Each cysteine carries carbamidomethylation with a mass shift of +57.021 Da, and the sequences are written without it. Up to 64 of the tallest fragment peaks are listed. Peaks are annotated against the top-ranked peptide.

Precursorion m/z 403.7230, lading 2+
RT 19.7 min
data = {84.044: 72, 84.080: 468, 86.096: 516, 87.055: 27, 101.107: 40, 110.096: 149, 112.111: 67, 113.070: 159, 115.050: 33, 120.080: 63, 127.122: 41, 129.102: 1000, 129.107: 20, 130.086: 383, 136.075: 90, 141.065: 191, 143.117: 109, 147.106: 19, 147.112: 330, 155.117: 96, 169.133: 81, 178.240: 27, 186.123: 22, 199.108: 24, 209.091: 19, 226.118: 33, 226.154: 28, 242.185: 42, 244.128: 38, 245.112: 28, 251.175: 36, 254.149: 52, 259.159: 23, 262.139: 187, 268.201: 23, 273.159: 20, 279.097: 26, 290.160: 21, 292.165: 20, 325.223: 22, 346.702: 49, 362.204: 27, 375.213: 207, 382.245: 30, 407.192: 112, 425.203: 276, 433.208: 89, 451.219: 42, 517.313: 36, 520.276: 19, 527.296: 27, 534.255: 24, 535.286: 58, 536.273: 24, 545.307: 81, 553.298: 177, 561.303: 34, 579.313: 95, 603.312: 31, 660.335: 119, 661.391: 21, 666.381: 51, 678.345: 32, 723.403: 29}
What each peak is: b1+ (84.044); imm. K-NH3 (84.080); imm. L/I (86.096); imm. K (101.107); a2+ (113.070); y1-H2O+ (129.102); y1-NH3+ (130.086); imm. Y (136.075); b2+ (141.065); y1+ (147.112); a3+ (226.154); int IK (242.185); y2-H2O+ (244.128); y2-NH3+ (245.112); b3+ (254.149); y2+ (262.139); b5++ (273.159); int YD (279.097); int KY (292.165); y6++ (362.204); b4+ (382.245); y3-H2O+ (407.192); y3+ (425.203); a5+ (517.313); int IKYD (520.276); b5-H2O+ (527.296); y4-H2O+ (535.286); y4-NH3+ (536.273); b5+ (545.307); y4+ (553.298); b6+ (660.335); y5+ (666.381); y6+ (723.403)
Peptide call: [Delta:H(2)C(2)]-GGIKYDK
Certainty: highly likely, 90%
PTMs: an acetaldehyde adduct on the N-terminus | Precursor mass error: -2.4 ppm | Intensity explained: 75% | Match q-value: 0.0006 | Observed mass: 805.431 Da

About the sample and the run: Biological source: Prevotella intermedia ATCC 25611 = DSM 20706. The peptides come from proteins digested with trypsin. Note that the data were acquired on Orbitrap Fusion Lumos with HCD fragmentation.